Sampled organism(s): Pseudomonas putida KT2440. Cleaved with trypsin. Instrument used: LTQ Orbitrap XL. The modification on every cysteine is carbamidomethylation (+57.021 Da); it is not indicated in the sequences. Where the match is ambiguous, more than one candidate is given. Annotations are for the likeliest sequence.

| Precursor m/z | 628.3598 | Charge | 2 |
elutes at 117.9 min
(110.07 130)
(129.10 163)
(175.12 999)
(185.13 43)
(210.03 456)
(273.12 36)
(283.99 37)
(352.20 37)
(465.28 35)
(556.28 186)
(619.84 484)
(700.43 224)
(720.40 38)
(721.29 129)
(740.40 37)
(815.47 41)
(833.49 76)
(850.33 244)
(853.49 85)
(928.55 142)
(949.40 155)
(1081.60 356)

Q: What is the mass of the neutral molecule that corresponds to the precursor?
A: A neutral mass of 1254.705 Da follows from (m/z − 1.00728) × 2.

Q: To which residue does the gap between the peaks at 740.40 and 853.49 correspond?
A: The interval measures 113.09 and matches leucine or isoleucine (L/I), residue mass 113.08.

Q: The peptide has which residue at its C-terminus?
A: R, that is, arginine.

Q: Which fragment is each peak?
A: {"y1": 175.12, "y6": 700.43, "y7": 815.47, "y8": 928.55, "b5": 556.28, "b7": 740.40, "b8": 853.49, "b10": 1081.60, "y2-NH3": 273.12, "parent-NH3^2": 619.84, "int(AI)": 185.13}

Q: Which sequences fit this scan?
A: {"NGRIDAILIDR": "high, 99%"}
Likely co-fragmented peptide: ITHLPTGIVVECQEER (3+), giving b3 352.20, b4 465.28, y5 721.29, b8 833.49, y6 850.33, y7 949.40